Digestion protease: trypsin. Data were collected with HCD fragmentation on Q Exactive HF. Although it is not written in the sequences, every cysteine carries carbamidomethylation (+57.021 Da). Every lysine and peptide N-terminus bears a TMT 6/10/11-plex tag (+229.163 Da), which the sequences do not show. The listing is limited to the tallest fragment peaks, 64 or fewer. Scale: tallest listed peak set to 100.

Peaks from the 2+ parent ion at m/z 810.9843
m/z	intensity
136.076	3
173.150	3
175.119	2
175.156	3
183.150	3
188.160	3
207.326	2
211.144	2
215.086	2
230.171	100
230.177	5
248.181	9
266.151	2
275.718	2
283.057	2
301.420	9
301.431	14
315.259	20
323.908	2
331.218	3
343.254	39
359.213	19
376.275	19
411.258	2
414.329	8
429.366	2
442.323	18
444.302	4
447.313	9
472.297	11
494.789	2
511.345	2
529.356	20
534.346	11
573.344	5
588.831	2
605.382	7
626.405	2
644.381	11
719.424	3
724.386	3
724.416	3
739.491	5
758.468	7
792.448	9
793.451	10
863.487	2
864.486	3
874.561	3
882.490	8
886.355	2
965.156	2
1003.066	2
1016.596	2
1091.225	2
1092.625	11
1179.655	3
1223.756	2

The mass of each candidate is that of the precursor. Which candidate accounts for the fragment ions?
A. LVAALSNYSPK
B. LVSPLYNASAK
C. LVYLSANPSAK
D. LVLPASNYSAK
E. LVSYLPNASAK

Best fit: B

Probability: 0.90
Labelled peaks:
- immonium Y, 136.08
- int. PL-CO, 183.15
- int. PL, 211.14
- whole tag, 230.17
- a1, 315.26
- b1, 343.25
- y1, 376.28
- a2, 414.33
- b2, 442.32
- y2, 447.31
- b3-H2O, 511.35
- b3, 529.36
- y3, 534.35
- y4, 605.38
- b4, 626.41
- y5, 719.42
- b5, 739.49
- y6, 882.49
- b7, 1016.60
- y8, 1092.63
- y9, 1179.66